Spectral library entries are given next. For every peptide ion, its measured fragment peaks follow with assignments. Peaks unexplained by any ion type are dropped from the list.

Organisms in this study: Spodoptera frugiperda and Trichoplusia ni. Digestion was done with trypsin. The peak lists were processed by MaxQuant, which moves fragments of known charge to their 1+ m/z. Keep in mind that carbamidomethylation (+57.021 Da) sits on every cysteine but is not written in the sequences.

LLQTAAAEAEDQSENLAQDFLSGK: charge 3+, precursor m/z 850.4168
120.081 115 imm(F)
129.103 57 y1-H2O
147.112 69 y1
173.093 69 int(TA)
199.181 217 a2
201.087 128 int(AE)
204.134 212 y2
212.102 41 int(QT-H2O)
216.098 127 int(QS)
217.082 40 int(SE)
227.175 155 b2
230.115 39 int(QT)
242.151 44 int(LQ)
244.093 180 int(DQ)
244.129 121 int(TAA)
272.124 71 int(AAE)
291.166 472 y3
315.129 98 int(AQD)
343.158 48 int(AAAE)
355.234 128 b3
404.251 205 y4
438.272 41 b4-H2O
527.320 64 b5
551.323 279 y5
598.355 47 b6
666.345 335 y6
777.383 132 y7-NH3
780.431 44 b8-H2O
794.405 318 y7
865.445 999 y8
978.541 271 y9
1092.567 363 y10
1221.620 190 y11
1291.619 44 y12-NH3
1308.644 248 y12
1436.692 55 y13
Confidence: firm

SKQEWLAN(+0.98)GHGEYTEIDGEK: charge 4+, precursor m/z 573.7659
129.103 113 y1-H2O
130.087 36 y1-NH3
136.075 24 imm(Y)
147.113 81 y1
159.092 152 imm(W)
195.088 34 int(GH)
216.134 50 b2
258.108 40 int(QE)
310.114 40 int(N(+0.98)GH)
326.183 25 b3-H2O
333.177 210 y3
344.194 31 b3
381.152 83 int(AN(+0.98)GH)
386.703 29 b6++
444.189 40 int(QEW)
448.205 225 y4
455.223 29 b4-H2O
473.237 103 b4
561.290 183 y5
631.322 219 a5
641.300 105 b5-H2O
659.318 425 b5
672.320 27 y6-H2O
690.331 124 y6
744.405 97 a6
751.337 23 b13++
772.396 81 b6
791.378 89 y7
954.444 116 y8
1083.484 88 y9
1122.489 30 y10-H2O
1140.505 365 y10
1277.566 187 y11
1334.584 149 y12
1338.610 74 b12
1431.599 198 y13-H2O
1449.616 595 y13
1502.644 304 y14-H2O
1520.652 999 y14
1633.735 159 y15
1731.761 47 b15
Confidence: good